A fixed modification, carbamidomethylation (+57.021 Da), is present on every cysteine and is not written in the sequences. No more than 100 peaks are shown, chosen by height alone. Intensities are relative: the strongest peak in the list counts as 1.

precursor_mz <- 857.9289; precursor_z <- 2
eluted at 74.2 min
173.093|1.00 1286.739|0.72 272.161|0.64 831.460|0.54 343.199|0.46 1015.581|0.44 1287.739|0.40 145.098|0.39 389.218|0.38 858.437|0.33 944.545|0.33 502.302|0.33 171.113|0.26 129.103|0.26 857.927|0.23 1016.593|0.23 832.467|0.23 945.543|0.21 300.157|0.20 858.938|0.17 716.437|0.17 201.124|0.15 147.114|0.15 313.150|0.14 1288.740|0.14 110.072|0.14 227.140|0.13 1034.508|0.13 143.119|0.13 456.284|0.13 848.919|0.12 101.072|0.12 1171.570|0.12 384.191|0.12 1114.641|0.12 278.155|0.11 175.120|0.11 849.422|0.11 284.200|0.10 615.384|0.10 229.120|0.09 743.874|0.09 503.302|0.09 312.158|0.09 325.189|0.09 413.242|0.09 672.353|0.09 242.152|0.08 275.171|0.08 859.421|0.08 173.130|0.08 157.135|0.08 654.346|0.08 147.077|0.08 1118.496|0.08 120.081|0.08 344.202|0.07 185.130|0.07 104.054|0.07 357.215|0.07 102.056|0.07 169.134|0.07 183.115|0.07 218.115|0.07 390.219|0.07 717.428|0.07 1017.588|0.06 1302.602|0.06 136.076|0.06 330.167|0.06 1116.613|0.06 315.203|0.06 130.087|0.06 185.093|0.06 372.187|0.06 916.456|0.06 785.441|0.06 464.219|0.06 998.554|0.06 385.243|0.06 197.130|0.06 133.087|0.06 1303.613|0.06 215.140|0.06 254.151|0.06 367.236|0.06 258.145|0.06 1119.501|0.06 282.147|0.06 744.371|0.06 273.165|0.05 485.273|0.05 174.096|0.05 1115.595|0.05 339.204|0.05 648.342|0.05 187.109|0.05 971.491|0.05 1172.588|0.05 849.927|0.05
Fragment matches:
ion	m/z
y1 +K	147.114
y2 +M	278.155
y4 +GE	464.219
y6 +LA	648.342
y11	1171.570
y14^2 +ALM	743.874
b2 +EV	229.120
b3 +A	300.157
b4 +L	413.242
y1-H2O	129.103
y1-NH3	130.087
b3-H2O	282.147
a1	102.056
a2	201.124
a3	272.161
a4	385.243
prec-H2O^2	848.919
prec^2	857.927
int LAG	242.152
int VAL	284.200
immonium M	104.054
immonium H	110.072
a3 M+1	273.165
y14^2 M+1	744.371
prec-H2O^2 M+1	849.422
prec-H2O^2 M+2	849.927
Best candidate: EVALMHSEGILAGEMK
Reliability: 0.99
Formula: C73H123N19O24S2 | Calculated mass: 1713.8430 Da | Mass error: +0.2 ppm | Cleavages seen: 8 of 15 | From protein: glutamine--fructose-6-phosphate transaminase (isomerizing) (MARPO_0131s0027, A0A2R6W861) | Species: Marchantia polymorpha | Observed mass: 1713.843 Da | Order not shown by the fragments: E1-V2, H6-I10, L11-A12, G13-E14

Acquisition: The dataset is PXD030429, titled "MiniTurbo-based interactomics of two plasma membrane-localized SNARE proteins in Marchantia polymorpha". Origin (species): Marchantia polymorpha. Peptides were generated by digestion with trypsin. The instrument in this experiment was Q Exactive; ions were fragmented by HCD.